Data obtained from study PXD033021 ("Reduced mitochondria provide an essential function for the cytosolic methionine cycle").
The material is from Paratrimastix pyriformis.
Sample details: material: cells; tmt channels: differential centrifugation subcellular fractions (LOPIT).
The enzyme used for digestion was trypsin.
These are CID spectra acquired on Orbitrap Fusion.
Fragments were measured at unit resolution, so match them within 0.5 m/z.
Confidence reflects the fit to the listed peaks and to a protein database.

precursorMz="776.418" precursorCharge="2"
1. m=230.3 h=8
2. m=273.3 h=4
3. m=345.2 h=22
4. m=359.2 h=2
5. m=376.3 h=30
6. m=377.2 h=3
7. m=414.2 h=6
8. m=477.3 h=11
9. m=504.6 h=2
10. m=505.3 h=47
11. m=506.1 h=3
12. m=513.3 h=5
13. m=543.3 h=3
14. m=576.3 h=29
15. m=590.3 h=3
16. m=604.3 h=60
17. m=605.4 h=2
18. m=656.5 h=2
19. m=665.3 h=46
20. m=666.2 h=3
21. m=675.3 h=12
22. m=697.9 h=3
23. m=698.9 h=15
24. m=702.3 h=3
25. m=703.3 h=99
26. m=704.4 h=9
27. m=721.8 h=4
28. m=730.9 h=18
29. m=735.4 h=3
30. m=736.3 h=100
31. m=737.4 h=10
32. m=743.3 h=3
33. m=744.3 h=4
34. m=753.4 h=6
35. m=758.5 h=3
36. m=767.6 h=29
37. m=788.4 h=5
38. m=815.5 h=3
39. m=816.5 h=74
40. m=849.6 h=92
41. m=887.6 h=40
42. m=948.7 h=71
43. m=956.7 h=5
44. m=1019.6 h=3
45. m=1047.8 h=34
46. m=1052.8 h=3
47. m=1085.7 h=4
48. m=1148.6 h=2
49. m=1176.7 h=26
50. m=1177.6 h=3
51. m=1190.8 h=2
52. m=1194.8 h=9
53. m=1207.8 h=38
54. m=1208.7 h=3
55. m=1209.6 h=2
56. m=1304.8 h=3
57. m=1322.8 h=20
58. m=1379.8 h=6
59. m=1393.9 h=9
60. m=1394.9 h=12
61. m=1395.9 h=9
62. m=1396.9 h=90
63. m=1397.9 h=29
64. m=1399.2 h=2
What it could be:
* (+229.16)-DC(+57.02)VVIAC(+57.02)EK(+229.16) - very strong
Mods: a TMT 6/10/11-plex tag on the N-terminus, carbamidomethylation on C2, carbamidomethylation on C7 and a TMT 6/10/11-plex tag on K9
Molecular formula: C60[13C]8H116N14[15N]2O20S2
Monoisotopic mass: 1550.8202 Da
Annotated peaks: b1+ = 345.2, y1-NH3+ = 359.2, y1+ = 376.3, y1+ M+1 = 377.2, a2+ = 477.3, b2+ or y2+ = 505.3, a3+ = 576.3, b3+ = 604.3, b3+ M+1 = 605.4, y3+ = 665.3, y3+ M+1 = 666.2, a4+ = 675.3, b4+ = 703.3, b4+ M+1 = 704.4, y4+ = 736.3, y4+ M+1 = 737.4, p-H2O++ = 767.6, b5+ = 816.5, y5+ = 849.6, b6+ = 887.6, y6+ = 948.7, a7+ = 1019.6, y7+ = 1047.8, a8+ = 1148.6, b8+ = 1176.7, b8+ M+1 = 1177.6, y8+ = 1207.8, y8+ M+1 = 1208.7